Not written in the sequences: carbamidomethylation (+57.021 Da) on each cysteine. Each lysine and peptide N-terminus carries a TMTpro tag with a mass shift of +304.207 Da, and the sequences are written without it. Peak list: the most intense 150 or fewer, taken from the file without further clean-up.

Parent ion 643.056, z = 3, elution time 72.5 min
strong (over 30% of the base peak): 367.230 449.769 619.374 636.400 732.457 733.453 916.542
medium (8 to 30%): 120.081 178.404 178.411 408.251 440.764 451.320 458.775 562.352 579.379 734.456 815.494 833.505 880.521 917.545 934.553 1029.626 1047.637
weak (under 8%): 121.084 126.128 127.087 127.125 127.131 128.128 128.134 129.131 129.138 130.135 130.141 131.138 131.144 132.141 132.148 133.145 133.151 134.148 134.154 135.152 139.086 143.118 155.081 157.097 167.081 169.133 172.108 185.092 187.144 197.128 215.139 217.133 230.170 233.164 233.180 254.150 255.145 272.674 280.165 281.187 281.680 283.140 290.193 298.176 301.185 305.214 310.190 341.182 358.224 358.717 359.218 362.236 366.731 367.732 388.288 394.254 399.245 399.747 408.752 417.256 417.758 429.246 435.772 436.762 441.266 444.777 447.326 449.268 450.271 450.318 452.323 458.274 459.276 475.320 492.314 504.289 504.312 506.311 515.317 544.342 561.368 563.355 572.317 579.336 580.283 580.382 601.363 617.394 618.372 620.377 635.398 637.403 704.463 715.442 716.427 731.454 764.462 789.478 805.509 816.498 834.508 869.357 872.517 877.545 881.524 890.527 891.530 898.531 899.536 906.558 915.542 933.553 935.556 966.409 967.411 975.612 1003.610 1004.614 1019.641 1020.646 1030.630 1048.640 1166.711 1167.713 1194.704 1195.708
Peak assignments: 120.081 is imm(F), 121.084 is imm(F) iso1, 126.128 is reporter ion, 127.087 is internal PG-CO, 127.125 is reporter ion, 127.131 is reporter ion, 128.128 is reporter ion, 128.134 is reporter ion, 129.131 is reporter ion, 129.138 is reporter ion, 130.135 is reporter ion, 130.141 is reporter ion, 131.138 is reporter ion, 131.144 is reporter ion, 132.141 is reporter ion, 132.148 is reporter ion, 133.145 is reporter ion, 133.151 is reporter ion, 134.148 is reporter ion, 134.154 is reporter ion, 135.152 is reporter ion, 155.081 is internal PG, 187.144 is internal LT-CO, 197.128 is internal LT-H2O, 215.139 is internal LT, 281.680 is y2-NH3++, 283.140 is internal PGQ, 290.193 is y2++, 305.214 is tag ion, 310.190 is y3-NH3++, 358.717 is y4-NH3++, 359.218 is y4-NH3++ iso1, 362.236 is b1+, 367.230 is y4++, 367.732 is y4++ iso1, 440.764 is y5++, 441.266 is y5++ iso1, 447.326 is a2+, 451.320 is y1+, 452.323 is y1+ iso1, 475.320 is b2+, 544.342 is b3-H2O+, 561.368 is y2-H2O+, 562.352 is b3+, 563.355 is b3+ iso1, 579.379 is y2+, 580.382 is y2+ iso1, 601.363 is b4-H2O+, 619.374 is b4+, 620.377 is b4+ iso1, 636.400 is y3+, 637.403 is y3+ iso1, 704.463 is a5+, 715.442 is y4-H2O+, 716.427 is y4-NH3+, 732.457 is b5+, 733.453 is y4+, 734.456 is y4+ iso1, 805.509 is a6+, 815.494 is b6-H2O+, 816.498 is b6-H2O+ iso1, 833.505 is b6+, 834.508 is b6+ iso1, 880.521 is y5+, 881.524 is y5+ iso1, 906.558 is a7+, 916.542 is b7-H2O+, 917.545 is b7-H2O+ iso1, 934.553 is b7+, 935.556 is b7+ iso1, 1019.641 is a8+, 1020.646 is a8+ iso1, 1029.626 is b8-H2O+, 1030.630 is b8-H2O+ iso1, 1047.637 is b8+, 1048.640 is b8+ iso1, 1166.711 is a9+, 1167.713 is a9+ iso1, 1194.704 is b9+, 1195.708 is b9+ iso1
Best candidate: GLSGLTTLFPGQK (very strong)
Molecular formula: C76[13C]14H149N17[15N]4O24 | Calculated mass: 1926.1435 Da | Explained intensity: 75% | Backbone bonds with an ion: 12 of 12 | From protein: RNA exonuclease 1 homolog (REXO1, Q8N1G1) | Position in protein: 648-660 | Organism: Homo sapiens | Precursor neutral mass: 1926.146 Da | Residues whose order the peaks leave open: none

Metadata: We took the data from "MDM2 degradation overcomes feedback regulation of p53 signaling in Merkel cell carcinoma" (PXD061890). Biological source: Homo sapiens. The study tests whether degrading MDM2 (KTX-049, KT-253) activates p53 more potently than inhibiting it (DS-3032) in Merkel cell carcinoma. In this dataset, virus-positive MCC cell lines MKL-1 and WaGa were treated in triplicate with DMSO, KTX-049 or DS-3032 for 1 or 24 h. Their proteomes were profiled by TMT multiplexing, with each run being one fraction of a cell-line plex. Proteolysis: trypsin. The measurements used Orbitrap Fusion Lumos as the mass spectrometer and HCD for fragmentation.